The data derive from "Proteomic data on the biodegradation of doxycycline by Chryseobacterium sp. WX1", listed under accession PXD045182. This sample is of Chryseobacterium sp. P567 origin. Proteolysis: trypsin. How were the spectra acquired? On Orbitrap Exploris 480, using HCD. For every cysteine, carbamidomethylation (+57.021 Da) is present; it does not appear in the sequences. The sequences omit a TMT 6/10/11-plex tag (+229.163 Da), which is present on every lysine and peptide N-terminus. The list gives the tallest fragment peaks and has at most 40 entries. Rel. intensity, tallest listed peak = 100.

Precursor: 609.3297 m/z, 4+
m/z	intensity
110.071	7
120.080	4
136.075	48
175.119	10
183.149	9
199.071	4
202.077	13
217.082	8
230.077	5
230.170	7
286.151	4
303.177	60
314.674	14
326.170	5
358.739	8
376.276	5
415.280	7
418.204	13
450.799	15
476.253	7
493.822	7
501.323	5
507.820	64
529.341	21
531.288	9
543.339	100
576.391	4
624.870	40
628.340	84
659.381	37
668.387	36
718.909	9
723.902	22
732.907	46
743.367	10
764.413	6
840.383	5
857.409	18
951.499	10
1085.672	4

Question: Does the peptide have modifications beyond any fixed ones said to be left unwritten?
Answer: Negative.

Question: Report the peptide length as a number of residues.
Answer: Residues: 17.

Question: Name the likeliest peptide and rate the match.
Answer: KEIANAYSELNDPIDQR
Conf.: 99%

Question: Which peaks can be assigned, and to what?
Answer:
136.08: Imm-Y
175.12: y1
199.07: internal-SE-H2O
217.08: internal-SE
230.08: internal-ND
230.17: tag ion
286.15: y2-NH3
303.18: y2
314.67: y5²⁺
326.17: internal-DPI
358.74: b2²⁺
415.28: b3²⁺
418.20: y3
450.80: b4²⁺
507.82: b5²⁺
531.29: y4
543.34: b6²⁺
624.87: b7²⁺
628.34: y5
659.38: b8-H2O²⁺
668.39: b8²⁺
723.90: b9-H2O²⁺
732.91: b9²⁺
743.37: y6
840.38: y7-NH3
857.41: y7
1085.67: b6

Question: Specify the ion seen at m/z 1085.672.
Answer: m/z 1085.672 is identified as b6, representing the first 6 residues (KEIANA), charge 1+.

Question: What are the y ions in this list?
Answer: y1, y2, y3, y4, y5, y6 and y7.

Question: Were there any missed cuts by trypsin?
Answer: Yes, 1: after K1.

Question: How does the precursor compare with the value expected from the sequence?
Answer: Calc. m/z 609.3299, error -0.4 ppm.